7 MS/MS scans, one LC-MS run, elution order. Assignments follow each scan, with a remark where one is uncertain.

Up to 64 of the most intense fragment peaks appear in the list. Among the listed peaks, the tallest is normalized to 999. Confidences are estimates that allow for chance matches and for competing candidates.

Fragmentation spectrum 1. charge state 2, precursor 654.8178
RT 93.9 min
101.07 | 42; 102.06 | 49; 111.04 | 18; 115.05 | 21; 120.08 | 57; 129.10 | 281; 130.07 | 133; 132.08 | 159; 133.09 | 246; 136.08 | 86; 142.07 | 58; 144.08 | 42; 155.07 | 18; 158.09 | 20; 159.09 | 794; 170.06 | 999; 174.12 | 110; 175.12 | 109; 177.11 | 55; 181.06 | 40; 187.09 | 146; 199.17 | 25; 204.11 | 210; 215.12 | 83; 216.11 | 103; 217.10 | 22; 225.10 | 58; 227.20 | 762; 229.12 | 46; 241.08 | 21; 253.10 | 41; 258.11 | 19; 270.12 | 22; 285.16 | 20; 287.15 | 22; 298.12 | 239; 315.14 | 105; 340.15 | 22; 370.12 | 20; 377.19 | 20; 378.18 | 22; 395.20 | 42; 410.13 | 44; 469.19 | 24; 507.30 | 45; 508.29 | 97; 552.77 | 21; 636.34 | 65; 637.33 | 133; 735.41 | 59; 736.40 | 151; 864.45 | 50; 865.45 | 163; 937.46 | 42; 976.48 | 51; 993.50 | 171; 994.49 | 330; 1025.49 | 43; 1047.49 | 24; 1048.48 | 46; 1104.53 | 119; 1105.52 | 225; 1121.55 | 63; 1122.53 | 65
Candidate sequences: no confident match

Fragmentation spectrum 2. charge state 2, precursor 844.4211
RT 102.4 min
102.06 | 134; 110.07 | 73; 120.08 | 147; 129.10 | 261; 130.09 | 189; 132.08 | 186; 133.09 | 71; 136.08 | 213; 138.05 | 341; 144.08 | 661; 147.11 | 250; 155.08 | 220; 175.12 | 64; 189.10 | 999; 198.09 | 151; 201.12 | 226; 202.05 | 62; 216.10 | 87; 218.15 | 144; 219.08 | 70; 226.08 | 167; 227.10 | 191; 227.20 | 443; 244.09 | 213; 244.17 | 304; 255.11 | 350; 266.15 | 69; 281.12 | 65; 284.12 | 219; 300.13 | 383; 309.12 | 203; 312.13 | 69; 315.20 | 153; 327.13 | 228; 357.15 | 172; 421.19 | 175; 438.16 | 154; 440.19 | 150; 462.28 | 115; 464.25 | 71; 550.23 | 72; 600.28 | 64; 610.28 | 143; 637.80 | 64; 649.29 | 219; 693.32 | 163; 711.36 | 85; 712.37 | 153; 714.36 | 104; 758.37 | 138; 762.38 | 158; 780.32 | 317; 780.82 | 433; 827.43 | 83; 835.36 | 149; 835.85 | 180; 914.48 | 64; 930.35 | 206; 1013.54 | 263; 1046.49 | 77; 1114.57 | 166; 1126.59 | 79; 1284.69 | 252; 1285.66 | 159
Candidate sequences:
  ENTEVTVTVHDFPAK isolated at M+1 (99%)
Modified residues: none
Ion assignments: 102.06 (a_1), 110.07 (imm H), 120.08 (imm F), 129.10 (y_1-H2O), 130.09 (y_1-NH3), 147.11 (y_1), 201.12 (y_2-NH3), 216.10 (a_2), 218.15 (y_2), 226.08 (b_2-H2O), 244.09 (b_2), 315.20 (y_3), 327.13 (b_3-H2O), 462.28 (y_4), 714.36 (y_6), 914.48 (y_8), 1013.54 (y_9), 1114.57 (y_10)

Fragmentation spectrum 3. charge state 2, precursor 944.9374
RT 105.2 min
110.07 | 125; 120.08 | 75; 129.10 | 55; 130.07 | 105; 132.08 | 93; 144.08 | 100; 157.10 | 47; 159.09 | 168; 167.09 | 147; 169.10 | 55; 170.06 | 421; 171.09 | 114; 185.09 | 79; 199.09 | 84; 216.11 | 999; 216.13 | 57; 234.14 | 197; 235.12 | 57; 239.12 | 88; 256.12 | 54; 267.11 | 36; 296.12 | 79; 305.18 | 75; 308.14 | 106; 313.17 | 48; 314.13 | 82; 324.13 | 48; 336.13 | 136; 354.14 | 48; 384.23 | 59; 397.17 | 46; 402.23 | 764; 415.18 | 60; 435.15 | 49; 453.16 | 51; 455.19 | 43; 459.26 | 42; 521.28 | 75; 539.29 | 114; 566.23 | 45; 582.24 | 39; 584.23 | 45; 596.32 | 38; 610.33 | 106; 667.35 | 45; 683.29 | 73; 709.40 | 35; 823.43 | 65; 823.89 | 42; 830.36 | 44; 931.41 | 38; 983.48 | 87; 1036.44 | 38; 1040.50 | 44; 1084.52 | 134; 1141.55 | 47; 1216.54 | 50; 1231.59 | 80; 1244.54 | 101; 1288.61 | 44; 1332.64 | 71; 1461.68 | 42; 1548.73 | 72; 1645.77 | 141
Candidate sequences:
  (+57.02)-WPSETFTC(+57.02)NVAHPASK (85%)
  something else (15%)
Modified residues: carbamidomethylation on the N-terminus and carbamidomethylation on C8
Ion assignments: 110.07 (imm H), 120.08 (imm F), 129.10 (y_1-H2O), 157.10 (int. PS-CO), 159.09 (imm W), 169.10 (int. PA), 185.09 (int. PS), 216.11 (a_1), 216.13 (y_2-H2O), 234.14 (y_2), 235.12 (int. HP), 296.12 (int. PSE-H2O), 305.18 (y_3), 313.17 (a_2), 314.13 (int. PSE), 384.23 (y_4-H2O), 402.23 (y_4), 415.18 (int. PSET), 521.28 (y_5-H2O), 539.29 (y_5), 610.33 (y_6), 709.40 (y_7), 983.48 (y_9), 1084.52 (y_10), 1231.59 (y_11), 1332.64 (y_12), 1461.68 (y_13), 1548.73 (y_14), 1645.77 (y_15)

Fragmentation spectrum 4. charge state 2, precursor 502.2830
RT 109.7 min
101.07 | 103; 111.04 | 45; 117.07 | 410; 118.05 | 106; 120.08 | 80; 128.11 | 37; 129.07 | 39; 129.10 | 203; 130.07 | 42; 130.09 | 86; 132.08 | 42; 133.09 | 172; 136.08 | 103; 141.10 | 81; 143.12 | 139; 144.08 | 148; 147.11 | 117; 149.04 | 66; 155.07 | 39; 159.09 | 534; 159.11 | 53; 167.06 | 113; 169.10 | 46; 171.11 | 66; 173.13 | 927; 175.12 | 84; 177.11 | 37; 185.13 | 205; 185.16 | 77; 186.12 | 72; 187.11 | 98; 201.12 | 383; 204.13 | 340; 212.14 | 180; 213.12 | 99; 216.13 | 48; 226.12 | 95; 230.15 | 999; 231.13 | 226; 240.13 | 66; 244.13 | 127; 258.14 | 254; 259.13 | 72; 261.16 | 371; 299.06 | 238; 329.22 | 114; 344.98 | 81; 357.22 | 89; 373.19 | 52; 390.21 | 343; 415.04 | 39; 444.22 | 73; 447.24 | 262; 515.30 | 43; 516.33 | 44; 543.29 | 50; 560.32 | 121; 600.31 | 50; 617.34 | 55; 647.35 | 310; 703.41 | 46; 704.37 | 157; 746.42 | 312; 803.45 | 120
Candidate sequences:
  (+57.02)-SLVSGLWGK (70%)
  something else (30%)
Ion assignments: 117.07 (a_1), 129.10 (y_1-H2O), 130.09 (y_1-NH3), 143.12 (int. GL-CO), 147.11 (y_1), 159.09 (imm W), 171.11 (int. GL), 186.12 (y_2-H2O), 187.11 (y_2-NH3), 204.13 (y_2), 226.12 (int. VSG-H2O), 230.15 (a_2), 240.13 (b_2-H2O), 244.13 (int. VSG), 258.14 (b_2), 329.22 (a_3), 357.22 (b_3), 373.19 (y_3-NH3), 390.21 (y_3), 444.22 (int. SGLW), 543.29 (y_5-NH3), 560.32 (y_5), 647.35 (y_6), 746.42 (y_7)

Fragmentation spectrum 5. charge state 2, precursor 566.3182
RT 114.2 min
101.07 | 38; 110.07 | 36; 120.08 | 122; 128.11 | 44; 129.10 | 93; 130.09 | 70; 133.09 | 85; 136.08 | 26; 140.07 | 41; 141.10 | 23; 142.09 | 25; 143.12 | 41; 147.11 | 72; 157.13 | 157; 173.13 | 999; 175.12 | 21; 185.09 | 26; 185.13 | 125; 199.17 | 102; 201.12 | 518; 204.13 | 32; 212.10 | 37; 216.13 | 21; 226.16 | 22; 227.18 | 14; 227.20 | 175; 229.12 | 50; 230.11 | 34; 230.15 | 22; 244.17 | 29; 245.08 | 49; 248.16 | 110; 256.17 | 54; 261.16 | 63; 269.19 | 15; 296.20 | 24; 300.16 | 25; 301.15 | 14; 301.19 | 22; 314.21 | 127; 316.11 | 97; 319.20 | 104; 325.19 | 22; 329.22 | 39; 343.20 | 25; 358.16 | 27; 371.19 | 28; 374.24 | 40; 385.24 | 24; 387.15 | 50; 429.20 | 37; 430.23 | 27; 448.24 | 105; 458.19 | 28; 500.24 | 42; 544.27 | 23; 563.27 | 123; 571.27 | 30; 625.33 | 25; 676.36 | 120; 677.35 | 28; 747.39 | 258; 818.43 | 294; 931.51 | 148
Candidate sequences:
  SLLAAIDEATK (99%)
Modified residues: none
Ion assignments: 129.10 (y_1-H2O), 130.09 (y_1-NH3), 147.11 (y_1), 157.13 (int. LA-CO), 173.13 (a_2), 185.13 (int. LA), 201.12 (b_2), 227.18 (int. LL), 229.12 (int. ID), 230.15 (y_2-H2O), 245.08 (int. DE), 248.16 (y_2), 256.17 (int. LAA), 296.20 (b_3-H2O), 300.16 (int. AID), 301.19 (y_3-H2O), 314.21 (b_3), 316.11 (int. DEA), 319.20 (y_3), 358.16 (int. IDE), 371.19 (int. AAID), 385.24 (b_4), 429.20 (int. AIDE), 430.23 (y_4-H2O), 448.24 (y_4), 563.27 (y_5), 676.36 (y_6), 747.39 (y_7), 818.43 (y_8), 931.51 (y_9)

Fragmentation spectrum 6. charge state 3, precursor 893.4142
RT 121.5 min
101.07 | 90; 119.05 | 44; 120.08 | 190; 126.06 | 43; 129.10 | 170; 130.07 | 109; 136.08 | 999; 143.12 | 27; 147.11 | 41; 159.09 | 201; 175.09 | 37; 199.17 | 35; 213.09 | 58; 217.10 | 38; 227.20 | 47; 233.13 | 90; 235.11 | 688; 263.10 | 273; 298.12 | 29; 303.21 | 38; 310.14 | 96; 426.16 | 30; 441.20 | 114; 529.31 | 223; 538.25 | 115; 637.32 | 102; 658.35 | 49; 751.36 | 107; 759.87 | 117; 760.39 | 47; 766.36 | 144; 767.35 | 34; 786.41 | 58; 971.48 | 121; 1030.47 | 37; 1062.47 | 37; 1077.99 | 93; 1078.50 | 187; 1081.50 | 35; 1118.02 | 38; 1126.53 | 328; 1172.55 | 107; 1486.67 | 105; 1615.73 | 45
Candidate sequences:
  DFYPPDIDVEWQSNGQQEPERK isolated at M+1 (99%)
Modified residues: none
Ion assignments: 101.07 (imm Q), 120.08 (imm F), 129.10 (y_1-H2O), 136.08 (imm Y), 147.11 (y_1), 159.09 (imm W), 213.09 (int. PD), 235.11 (a_2), 263.10 (b_2), 303.21 (y_2), 310.14 (int. PPD), 426.16 (b_3), 441.20 (int. PDID), 529.31 (y_4), 538.25 (int. PPDID), 637.32 (int. PPDIDV), 658.35 (y_5), 751.36 (y_19³⁺), 786.41 (y_6), 971.48 (y_8), 1062.47 (b_9), 1077.99 (y_18²⁺), 1078.50 (y_18²⁺ iso1), 1118.02 (y_19-NH3²⁺), 1126.53 (y_19²⁺), 1172.55 (y_10), 1615.73 (y_13)

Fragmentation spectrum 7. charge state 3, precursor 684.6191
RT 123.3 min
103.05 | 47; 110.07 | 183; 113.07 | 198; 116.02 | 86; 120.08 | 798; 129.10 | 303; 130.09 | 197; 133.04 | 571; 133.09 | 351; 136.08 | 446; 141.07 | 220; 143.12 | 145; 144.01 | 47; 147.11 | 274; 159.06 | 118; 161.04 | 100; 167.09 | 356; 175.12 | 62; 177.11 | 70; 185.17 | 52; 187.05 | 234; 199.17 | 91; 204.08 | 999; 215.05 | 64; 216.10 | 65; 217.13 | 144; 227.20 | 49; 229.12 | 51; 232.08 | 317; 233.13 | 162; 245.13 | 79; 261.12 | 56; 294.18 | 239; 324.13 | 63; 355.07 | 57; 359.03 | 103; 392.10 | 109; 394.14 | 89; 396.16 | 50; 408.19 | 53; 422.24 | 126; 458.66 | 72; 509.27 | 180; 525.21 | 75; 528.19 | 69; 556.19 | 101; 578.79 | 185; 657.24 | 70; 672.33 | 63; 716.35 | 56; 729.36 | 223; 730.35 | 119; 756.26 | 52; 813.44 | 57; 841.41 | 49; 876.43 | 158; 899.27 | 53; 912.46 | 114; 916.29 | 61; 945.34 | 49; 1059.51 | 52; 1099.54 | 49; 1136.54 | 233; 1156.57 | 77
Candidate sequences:
  C(+57.02)AC(+57.02)SNH(+57.02)EPYFGYSGAFK (70%)
  something else (30%)
Ion assignments: 110.07 (imm H), 120.08 (imm F), 129.10 (y_1-H2O), 130.09 (y_1-NH3), 133.04 (a_1), 136.08 (imm Y), 147.11 (y_1), 204.08 (a_2), 216.10 (int. SGA), 232.08 (b_2), 233.13 (int. PY-CO), 261.12 (int. PY), 294.18 (y_2), 324.13 (int. H(+57.02)E), 392.10 (b_3), 394.14 (b_6²⁺), 396.16 (int. SNH(+57.02)), 408.19 (int. PYF), 422.24 (y_4), 458.66 (b_7²⁺), 509.27 (y_5), 525.21 (int. SNH(+57.02)E), 556.19 (int. C(+57.02)SNH(+57.02)), 672.33 (y_6), 729.36 (y_7), 876.43 (y_8), 899.27 (b_7-NH3), 1136.54 (y_10)

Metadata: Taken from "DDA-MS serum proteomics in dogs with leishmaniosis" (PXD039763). The sample material stems from Canis lupus familiaris. Serum from healthy and Leishmania-infected dogs was pooled and processed by enrichment and fractionation to build a DDA spectral library for later SWATH-MS. Sample conditions: material: serum; extract: SCX elution 100 mM NH4HCO3. Digestion: trypsin. Instrument: Q Exactive.